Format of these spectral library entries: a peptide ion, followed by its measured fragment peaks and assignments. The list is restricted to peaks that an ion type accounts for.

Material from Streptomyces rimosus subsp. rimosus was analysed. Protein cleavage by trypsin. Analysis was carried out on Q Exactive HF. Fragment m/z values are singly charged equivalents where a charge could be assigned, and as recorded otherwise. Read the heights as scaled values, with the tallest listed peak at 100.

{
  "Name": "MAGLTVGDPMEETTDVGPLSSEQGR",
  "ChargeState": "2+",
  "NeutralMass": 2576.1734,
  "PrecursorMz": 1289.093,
  "masses": [201.123, 203.085, 232.141, 254.150, 260.107, 272.160, 360.200, 456.229, 474.241, 489.243, 555.297, 576.276, 663.306, 727.346, 745.357, 873.443, 930.465, 1029.533, 1144.557, 1245.609, 1346.656, 1475.700, 1604.746, 1814.834, 1815.812, 1832.835, 1947.862, 2004.889, 2103.943],
  "heights": [3, 3, 4, 3, 11, 3, 6, 7, 4, 3, 7, 7, 9, 3, 6, 13, 50, 26, 10, 11, 17, 15, 12, 5, 4, 100, 10, 35, 6],
  "assignment": ["int. TV", "b2", "y2", "int. VGP", "b3", "int. GLT", "y3", "b5-H2O", "b5", "y4", "b6-H2O", "y5", "y6", "b8-H2O", "b8", "y8", "y9", "y10", "y11", "y12", "y13", "y14", "y15", "y17-H2O", "y17-NH3", "y17", "y18", "y19", "y20"]
}
Estimated confidence: high